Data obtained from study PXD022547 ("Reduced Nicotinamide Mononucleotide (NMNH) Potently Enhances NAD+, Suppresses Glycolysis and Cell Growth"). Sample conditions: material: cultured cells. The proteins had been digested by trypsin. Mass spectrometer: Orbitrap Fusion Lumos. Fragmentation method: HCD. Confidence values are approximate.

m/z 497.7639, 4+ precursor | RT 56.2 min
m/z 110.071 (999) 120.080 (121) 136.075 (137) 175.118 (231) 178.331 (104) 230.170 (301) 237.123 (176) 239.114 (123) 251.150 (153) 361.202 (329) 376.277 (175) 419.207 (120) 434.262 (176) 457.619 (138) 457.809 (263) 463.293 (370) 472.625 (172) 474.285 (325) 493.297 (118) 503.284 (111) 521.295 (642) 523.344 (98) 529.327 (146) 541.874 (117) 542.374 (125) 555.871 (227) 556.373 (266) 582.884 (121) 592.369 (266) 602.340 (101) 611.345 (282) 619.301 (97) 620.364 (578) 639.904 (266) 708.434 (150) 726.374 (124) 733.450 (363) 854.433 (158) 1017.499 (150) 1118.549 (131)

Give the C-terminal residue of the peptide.
Arginine (R)

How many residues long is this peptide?
Number of residues: 14.

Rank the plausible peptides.
- [TMT6plex]-GFSVLHTYQDHLWR (0.99)

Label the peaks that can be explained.
110.071 is Imm-H, 521.295 is b3, 620.364 is b4, 733.450 is b5, 361.202 is y2, 474.285 is y3, 230.170 is cleaved tag, 611.345 is y4, 592.369 is a4, 175.118 is y1, 434.262 is b2, 854.433 is y6, 251.150 is internal LH, 1017.499 is y7, 136.075 is Imm-Y, 1118.549 is y8, 726.374 is y5, 239.114 is internal HT, 120.080 is Imm-F, 419.207 is y9^3+, 493.297 is a3, 503.284 is b3-H2O, 619.301 is y9-H2O^2+

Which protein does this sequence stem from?
Eukaryotic translation initiation factor 2D (EIF2D, P41214), residues 165 to 178.

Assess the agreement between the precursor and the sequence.
-0.1 ppm, based on a calculated m/z of 497.7640.